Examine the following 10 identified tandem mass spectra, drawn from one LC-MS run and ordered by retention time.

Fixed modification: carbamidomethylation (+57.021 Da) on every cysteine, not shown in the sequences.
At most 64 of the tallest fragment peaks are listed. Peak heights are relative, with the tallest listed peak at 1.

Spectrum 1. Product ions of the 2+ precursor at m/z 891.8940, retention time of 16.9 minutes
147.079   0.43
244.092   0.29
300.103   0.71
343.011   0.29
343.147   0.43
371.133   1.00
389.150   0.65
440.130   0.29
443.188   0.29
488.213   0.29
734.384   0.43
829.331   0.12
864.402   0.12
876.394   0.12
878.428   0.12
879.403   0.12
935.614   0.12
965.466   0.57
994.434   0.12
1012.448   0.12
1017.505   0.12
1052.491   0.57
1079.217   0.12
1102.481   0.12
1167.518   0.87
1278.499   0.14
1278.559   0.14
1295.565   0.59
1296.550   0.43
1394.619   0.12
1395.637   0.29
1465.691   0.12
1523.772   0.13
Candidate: EMGAVQDSSGSSATQAEK (confidence 0.90)
Fragment annotation: internal QD at 244.09; b3-H2O at 300.10; b4-H2O at 371.13; b4 at 389.15; b5 at 488.21; y7 at 734.38; y9 at 878.43; y10 at 965.47; y11 at 1052.49; y12 at 1167.52; y13-NH3 at 1278.56; y13 at 1295.57; y14 at 1394.62; y15 at 1465.69

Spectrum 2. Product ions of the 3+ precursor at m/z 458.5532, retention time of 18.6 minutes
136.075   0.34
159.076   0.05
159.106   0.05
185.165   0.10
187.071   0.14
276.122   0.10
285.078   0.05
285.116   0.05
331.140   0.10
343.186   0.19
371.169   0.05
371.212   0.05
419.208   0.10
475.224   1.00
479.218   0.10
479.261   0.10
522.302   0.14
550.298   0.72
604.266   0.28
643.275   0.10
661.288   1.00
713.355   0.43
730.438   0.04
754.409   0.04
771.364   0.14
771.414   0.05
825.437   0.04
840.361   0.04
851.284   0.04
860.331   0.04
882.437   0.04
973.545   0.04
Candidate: VHIEAYGEGNER (confidence 0.90)
Fragment annotation: immonium Y at 136.08; internal GE-CO at 159.08; internal GE at 187.07; y4 at 475.22; b4 at 479.26; a5 at 522.30; b5 at 550.30; y5 at 604.27; y6-H2O at 643.28; y6 at 661.29; b6 at 713.36

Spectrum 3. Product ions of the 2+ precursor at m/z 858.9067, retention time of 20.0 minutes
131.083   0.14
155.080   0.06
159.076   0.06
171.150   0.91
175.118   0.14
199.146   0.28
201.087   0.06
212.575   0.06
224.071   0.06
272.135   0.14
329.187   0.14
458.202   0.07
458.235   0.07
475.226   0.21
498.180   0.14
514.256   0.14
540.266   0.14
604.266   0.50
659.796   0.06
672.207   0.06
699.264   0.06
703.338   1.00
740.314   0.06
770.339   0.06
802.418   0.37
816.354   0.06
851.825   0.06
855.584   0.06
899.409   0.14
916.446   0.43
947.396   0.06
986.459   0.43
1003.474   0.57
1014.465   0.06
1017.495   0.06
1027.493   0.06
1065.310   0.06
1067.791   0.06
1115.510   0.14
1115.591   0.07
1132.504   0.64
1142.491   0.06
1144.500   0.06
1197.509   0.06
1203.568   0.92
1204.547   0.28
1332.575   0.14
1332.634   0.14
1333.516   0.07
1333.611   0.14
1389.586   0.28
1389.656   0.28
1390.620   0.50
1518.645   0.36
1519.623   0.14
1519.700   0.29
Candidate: VVEGEAESNVVEGENR (confidence 0.99)
Fragment annotation: a2 at 171.15; y1 at 175.12; b2 at 199.15; internal EA at 201.09; y2-NH3 at 272.14; y4-NH3 at 458.20; y4 at 475.23; b5 at 514.26; y5 at 604.27; y6 at 703.34; y7 at 802.42; y8-NH3 at 899.41; y8 at 916.45; y9-NH3 at 986.46; y9 at 1003.47; b10 at 1014.47; y10-NH3 at 1115.51; y10 at 1132.50; y11 at 1203.57; y14 at 1518.65

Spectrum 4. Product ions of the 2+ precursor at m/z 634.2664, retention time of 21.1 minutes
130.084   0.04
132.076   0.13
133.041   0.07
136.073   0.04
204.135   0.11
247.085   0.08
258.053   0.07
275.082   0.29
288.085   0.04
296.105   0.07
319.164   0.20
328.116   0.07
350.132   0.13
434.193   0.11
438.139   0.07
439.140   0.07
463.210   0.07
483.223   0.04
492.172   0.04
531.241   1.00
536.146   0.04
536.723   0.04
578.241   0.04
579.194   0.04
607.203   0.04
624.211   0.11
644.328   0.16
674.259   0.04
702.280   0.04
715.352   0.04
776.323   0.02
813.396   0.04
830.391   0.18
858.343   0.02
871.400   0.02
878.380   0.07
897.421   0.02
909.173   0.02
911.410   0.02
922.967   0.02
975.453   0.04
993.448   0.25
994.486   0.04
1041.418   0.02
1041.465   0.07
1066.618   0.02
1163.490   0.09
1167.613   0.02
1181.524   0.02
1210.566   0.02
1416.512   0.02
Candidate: NCYDAIPDDGK (confidence 0.99)
Fragment annotation: y1-NH3 at 130.08; immonium Y at 136.07; y2 at 204.14; a2 at 247.09; b2-NH3 at 258.05; b2 at 275.08; internal DDG at 288.09; y3 at 319.16; internal PDD at 328.12; y4 at 434.19; b3 at 438.14; y5 at 531.24; b4-NH3 at 536.15; b5 at 624.21; y6 at 644.33; y7 at 715.35; y8 at 830.39; y9-H2O at 975.45; y9 at 993.45

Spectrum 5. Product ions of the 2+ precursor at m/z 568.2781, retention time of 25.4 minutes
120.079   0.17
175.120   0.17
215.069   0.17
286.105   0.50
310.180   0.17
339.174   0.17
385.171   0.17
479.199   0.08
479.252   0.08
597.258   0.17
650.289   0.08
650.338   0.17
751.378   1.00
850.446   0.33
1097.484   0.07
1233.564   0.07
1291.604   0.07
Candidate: [+42.0106]-GDAVTELSSSK (confidence 0.90)
Fragment annotation: b2 at 215.07; b3 at 286.11; b4 at 385.17; b6-H2O at 597.26; y6 at 650.34; y7 at 751.38; y8 at 850.45

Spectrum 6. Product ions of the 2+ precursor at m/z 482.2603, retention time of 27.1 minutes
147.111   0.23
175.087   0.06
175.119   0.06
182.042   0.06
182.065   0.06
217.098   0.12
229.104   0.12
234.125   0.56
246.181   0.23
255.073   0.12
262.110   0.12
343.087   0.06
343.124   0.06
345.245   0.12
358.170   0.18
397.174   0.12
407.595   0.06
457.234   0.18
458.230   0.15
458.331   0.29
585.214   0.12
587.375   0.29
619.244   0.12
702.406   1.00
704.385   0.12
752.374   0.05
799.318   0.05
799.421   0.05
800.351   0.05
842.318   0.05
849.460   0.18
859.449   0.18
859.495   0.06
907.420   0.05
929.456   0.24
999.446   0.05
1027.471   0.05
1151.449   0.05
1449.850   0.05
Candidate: NFDELVVK (confidence 0.99)
Fragment annotation: y1 at 147.11; a2 at 234.13; y2 at 246.18; y3 at 345.25; y4 at 458.33; y5 at 587.38; y6 at 702.41; y7 at 849.46

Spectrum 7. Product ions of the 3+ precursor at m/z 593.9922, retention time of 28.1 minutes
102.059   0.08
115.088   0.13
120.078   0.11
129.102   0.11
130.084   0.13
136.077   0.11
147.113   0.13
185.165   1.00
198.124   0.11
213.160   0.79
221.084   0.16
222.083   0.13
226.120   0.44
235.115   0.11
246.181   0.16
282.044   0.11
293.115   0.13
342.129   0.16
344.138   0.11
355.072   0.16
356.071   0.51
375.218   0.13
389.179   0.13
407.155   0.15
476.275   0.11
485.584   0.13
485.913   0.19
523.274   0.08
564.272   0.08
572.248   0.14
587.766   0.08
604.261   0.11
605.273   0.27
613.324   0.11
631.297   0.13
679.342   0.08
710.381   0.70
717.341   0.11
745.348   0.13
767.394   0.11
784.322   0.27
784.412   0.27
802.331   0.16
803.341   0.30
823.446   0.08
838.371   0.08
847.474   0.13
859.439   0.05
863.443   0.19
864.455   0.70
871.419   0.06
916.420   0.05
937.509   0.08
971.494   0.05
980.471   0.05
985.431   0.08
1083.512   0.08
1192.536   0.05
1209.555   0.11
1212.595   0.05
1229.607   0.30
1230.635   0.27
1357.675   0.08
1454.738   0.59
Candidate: LVLPQYENLPHTEVK (confidence 0.99)
Fragment annotation: y1-H2O at 129.10; y1-NH3 at 130.08; immonium Y at 136.08; y1 at 147.11; a2 at 185.17; internal PQ-CO at 198.12; b2 at 213.16; internal PQ at 226.12; y2 at 246.18; internal YE at 293.12; y3 at 375.22; internal PQY at 389.18; internal YEN at 407.16; y4 at 476.28; y12³⁺ at 485.58; y13³⁺ at 523.27; y5 at 613.32; y11²⁺ at 679.34; y6 at 710.38; internal PQYENL at 745.35; y13²⁺ at 784.41; y8 at 937.51; y10-NH3 at 1212.60; y10 at 1229.61; y11 at 1357.68; y12 at 1454.74

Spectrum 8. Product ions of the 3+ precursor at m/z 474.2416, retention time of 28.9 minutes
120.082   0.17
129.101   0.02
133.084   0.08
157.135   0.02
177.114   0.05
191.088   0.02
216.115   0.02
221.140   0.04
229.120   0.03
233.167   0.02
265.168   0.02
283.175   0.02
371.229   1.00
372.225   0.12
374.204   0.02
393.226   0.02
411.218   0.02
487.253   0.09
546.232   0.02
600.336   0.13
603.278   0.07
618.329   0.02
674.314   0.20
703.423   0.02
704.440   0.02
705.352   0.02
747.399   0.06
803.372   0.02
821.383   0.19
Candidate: KPDFDAFIDPQK (confidence 0.90)
Fragment annotation: immonium F at 120.08; y1-H2O at 129.10; internal ID at 229.12; y3 at 372.23; y6²⁺ at 374.20; y4 at 487.25; y5 at 600.34; b5 at 603.28; b6 at 674.31; y6 at 747.40; b7-H2O at 803.37; b7 at 821.38

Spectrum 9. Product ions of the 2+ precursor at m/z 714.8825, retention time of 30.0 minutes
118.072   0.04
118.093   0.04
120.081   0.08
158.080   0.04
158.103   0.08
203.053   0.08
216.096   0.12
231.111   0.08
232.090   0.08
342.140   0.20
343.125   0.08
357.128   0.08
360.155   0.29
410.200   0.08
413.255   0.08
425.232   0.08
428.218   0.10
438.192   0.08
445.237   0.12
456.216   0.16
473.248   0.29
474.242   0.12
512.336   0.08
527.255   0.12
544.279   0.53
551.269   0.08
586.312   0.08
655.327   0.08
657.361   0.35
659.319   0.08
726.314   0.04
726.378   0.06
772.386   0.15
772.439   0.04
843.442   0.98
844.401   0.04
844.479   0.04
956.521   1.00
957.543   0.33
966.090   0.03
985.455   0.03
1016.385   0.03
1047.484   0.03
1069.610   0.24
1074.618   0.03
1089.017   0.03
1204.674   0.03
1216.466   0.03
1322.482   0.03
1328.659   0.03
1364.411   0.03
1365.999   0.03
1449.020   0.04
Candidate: SGSQIIWIAPSGGR (confidence 0.90)
Fragment annotation: internal SQ at 216.10; b3 at 232.09; b4-H2O at 342.14; b4-NH3 at 343.13; b4 at 360.16; internal IIW at 413.26; b5-NH3 at 456.22; y5 at 473.25; y6-NH3 at 527.26; y6 at 544.28; b6 at 586.31; y7 at 657.36; b7 at 772.39; y8 at 843.44; b9 at 956.52; y10 at 1069.61

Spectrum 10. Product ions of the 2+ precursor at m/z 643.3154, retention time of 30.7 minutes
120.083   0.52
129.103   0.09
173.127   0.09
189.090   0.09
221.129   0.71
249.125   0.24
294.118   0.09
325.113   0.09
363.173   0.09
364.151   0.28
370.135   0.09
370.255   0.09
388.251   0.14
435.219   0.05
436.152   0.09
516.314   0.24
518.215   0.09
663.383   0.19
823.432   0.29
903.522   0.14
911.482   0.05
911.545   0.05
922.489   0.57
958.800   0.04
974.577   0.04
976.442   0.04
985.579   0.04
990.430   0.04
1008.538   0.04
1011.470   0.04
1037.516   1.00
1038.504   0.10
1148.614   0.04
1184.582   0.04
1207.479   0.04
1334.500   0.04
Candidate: TFDVCFQQLK (confidence 0.99)
Fragment annotation: immonium F at 120.08; y1-H2O at 129.10; a2 at 221.13; b2 at 249.13; b3 at 364.15; y3 at 388.25; y4 at 516.31; y5 at 663.38; y7 at 922.49; y8 at 1037.52; y9 at 1184.58

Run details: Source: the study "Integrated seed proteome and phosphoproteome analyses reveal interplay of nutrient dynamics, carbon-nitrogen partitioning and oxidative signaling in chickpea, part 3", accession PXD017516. Organism(s): Cicer arietinum. The peptides result from digestion with trypsin. Instrument used: TripleTOF 6600.